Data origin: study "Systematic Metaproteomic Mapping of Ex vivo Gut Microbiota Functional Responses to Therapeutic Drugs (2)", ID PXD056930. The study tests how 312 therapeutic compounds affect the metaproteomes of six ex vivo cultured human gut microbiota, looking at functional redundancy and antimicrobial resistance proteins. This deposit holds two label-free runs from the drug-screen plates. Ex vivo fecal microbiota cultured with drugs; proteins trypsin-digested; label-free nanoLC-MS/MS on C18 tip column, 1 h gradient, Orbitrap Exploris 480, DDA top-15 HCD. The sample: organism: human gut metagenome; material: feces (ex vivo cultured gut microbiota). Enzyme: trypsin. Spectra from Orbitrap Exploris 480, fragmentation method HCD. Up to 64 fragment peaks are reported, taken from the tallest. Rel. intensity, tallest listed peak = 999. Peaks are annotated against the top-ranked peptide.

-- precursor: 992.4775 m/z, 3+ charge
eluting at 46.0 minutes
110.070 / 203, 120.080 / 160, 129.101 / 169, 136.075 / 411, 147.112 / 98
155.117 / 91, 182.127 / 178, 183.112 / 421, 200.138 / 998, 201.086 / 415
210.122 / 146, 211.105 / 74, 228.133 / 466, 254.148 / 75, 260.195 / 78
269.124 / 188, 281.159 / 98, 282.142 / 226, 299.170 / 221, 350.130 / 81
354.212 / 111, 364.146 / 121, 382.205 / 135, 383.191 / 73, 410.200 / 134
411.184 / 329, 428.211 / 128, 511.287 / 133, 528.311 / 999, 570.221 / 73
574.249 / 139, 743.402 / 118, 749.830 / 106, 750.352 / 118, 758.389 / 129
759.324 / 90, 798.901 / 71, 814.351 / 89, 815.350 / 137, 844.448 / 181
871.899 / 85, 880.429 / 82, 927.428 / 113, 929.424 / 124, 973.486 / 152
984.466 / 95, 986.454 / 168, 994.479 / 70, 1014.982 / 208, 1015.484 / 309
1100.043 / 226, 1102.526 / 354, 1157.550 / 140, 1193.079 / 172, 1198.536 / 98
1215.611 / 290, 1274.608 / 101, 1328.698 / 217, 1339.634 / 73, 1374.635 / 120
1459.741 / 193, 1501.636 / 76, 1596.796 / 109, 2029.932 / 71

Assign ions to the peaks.
147.112 is y1 +K, 260.195 is y2 +I, 528.311 is y5 +PGN, 743.402 is y7 +SQ, 844.448 is y8 +T, 973.486 is y9 +E, 1102.526 is y10 +E, 1215.611 is y11 +I, 1328.698 is y12 +L, 1459.741 is y13 +M, 1596.796 is y14 +H, 798.901 is y14++, 880.429 is y15++ +Y, 1014.982 is y18++ +GPD, 1100.043 is y20++ +GI, 1157.550 is y21++ +D, 1274.608 is y23++ +YA, 1374.635 is y25++ +AE, 228.133 is b2 +QV, 299.170 is b3 +A, 428.211 is b4 +E, 129.101 is y1-H2O, 511.287 is y5-NH3, 210.122 is b2-H2O, 211.105 is b2-NH3, 281.159 is b3-H2O, 282.142 is b3-NH3, 410.200 is b4-H2O, 411.184 is b4-NH3, 574.249 is b5-NH3, 759.324 is b7-H2O, 929.424 is b9-H2O, 1198.536 is b12-H2O, 749.830 is b14-H2O++, 815.350 is b15-H2O++, 200.138 is a2, 201.086 is internal AE, 269.124 is internal PGN, 350.130 is internal YAD, 364.146 is internal AEY, 382.205 is internal PGNI, 383.191 is internal IGPD, 110.070 is immonium H, 136.075 is immonium Y, 1015.484 is y18++ isotope

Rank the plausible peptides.
QVAEYADGIGPDYHMLIEETSQPGNIK
Estimated probability: 99%

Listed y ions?
y1, y2, y5, y7, y8, y9, y10, y11, y12, y13, y14, y15, y18, y20, y21, y23 and y25.

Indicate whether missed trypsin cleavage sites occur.
Count: 0.